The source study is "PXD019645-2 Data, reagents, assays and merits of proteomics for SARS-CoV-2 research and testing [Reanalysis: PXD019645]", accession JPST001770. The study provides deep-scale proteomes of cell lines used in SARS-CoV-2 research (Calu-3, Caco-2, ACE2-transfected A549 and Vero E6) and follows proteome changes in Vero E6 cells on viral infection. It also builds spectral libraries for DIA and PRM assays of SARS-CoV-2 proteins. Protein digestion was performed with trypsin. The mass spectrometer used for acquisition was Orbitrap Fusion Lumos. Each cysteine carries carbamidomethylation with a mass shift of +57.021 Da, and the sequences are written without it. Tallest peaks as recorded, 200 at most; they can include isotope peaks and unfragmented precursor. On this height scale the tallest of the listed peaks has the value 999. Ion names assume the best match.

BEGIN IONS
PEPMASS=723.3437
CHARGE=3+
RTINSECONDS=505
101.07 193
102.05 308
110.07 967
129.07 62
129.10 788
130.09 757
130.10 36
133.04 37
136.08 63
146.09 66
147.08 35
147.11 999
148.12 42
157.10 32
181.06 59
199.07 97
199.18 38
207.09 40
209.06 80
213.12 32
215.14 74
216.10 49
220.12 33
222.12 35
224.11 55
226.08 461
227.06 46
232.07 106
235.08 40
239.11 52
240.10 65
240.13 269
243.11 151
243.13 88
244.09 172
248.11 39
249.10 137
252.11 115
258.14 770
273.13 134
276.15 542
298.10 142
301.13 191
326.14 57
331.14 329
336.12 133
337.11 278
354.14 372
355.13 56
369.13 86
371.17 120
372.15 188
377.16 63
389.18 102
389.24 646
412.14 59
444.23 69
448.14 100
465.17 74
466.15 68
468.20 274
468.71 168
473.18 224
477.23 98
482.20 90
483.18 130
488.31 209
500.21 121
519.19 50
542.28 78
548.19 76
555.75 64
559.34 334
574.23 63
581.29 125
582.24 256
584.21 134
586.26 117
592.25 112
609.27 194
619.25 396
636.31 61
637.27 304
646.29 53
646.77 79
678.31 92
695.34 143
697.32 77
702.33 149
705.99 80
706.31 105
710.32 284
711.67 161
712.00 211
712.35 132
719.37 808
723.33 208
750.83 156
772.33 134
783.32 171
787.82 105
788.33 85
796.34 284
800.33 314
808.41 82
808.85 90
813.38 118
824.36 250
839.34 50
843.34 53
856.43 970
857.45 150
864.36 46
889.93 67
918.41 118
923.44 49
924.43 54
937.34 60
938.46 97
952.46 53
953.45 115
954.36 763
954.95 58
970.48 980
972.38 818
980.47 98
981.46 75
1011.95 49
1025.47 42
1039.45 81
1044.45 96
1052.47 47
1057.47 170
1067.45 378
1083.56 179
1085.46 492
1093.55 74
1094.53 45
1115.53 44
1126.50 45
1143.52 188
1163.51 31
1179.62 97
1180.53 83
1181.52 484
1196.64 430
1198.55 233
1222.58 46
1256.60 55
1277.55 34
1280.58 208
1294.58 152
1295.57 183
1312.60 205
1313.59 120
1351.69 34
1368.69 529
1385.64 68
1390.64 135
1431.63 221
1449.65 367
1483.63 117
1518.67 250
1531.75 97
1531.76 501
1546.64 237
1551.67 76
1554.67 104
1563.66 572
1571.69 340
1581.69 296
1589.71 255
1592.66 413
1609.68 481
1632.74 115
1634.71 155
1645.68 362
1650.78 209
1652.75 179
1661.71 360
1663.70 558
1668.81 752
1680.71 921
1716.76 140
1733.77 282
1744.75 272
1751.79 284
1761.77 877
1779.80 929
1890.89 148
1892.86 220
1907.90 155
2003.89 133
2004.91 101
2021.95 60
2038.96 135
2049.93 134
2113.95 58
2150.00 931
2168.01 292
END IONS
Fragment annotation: 147.11 y1; 276.15 y2; 389.24 y3; 488.31 y4; 559.34 y5; 719.37 y6; 856.43 y7; 970.48 y8; 1083.56 y9; 542.28 y9 2+; 1196.64 y10; 1368.69 y12; 1531.76 y13; 1668.81 y14; 2038.96 y17; 244.09 b2; 372.15 b3; 500.21 b4; 637.27 b5; 800.33 b6; 972.38 b8; 1085.46 b9; 1198.55 b10; 1312.60 b11; 1449.65 b12; 1609.68 b13; 1680.71 b14; 1779.80 b15; 1892.86 b16; 129.10 y1-H2O; 130.09 y1-NH3; 258.14 y2-H2O; 952.46 y8-H2O; 953.45 y8-NH3; 477.23 y8-NH3 2+; 1179.62 y10-NH3; 889.93 y15-H2O 2+; 1907.90 y16-NH3; 2021.95 y17-NH3; 226.08 b2-H2O; 227.06 b2-NH3; 354.14 b3-H2O; 482.20 b4-H2O; 483.18 b4-NH3; 619.25 b5-H2O; 839.34 b7-H2O; 1067.45 b9-H2O; 1180.53 b10-H2O; 1181.52 b10-NH3; 1294.58 b11-H2O; 1295.57 b11-NH3; 1431.63 b12-H2O; 1592.66 b13-NH3; 796.34 b13-H2O 2+; 1663.70 b14-NH3; 1761.77 b15-H2O; 2003.89 b17-H2O; 102.05 a1; 216.10 a2; 609.27 a5; 772.33 a6; 1057.47 a9; 1581.69 a13; 1751.79 a15; 2168.01 precursor; 215.14 internal LE-CO; 224.11 internal NH-CO; 232.07 internal CA; 243.11 internal NQ; 243.13 internal LE; 252.11 internal NH; 273.13 internal HY-CO; 298.10 internal HC; 301.13 internal HY; 331.14 internal CAV; 336.12 internal YGD; 369.13 internal HCA; 371.17 internal NQQ; 444.23 internal CAVL; 468.20 internal HCAV; 473.18 internal HYGD; 101.07 imm Q; 110.07 imm H; 133.04 imm C(cam); 136.08 imm Y; 130.10 y1-H2O isotope; 148.12 y1 isotope; 2004.91 b17-H2O isotope
Candidate sequences:
- ENQQHYGDLLNHCAVLEK 0.99
Formula: C92H142N28O31S | Precursor mass error: -1.1 ppm | Explained intensity: 65% | Backbone bonds with an ion: 16 of 17 | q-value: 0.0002 | Order taken from the database: G7-D8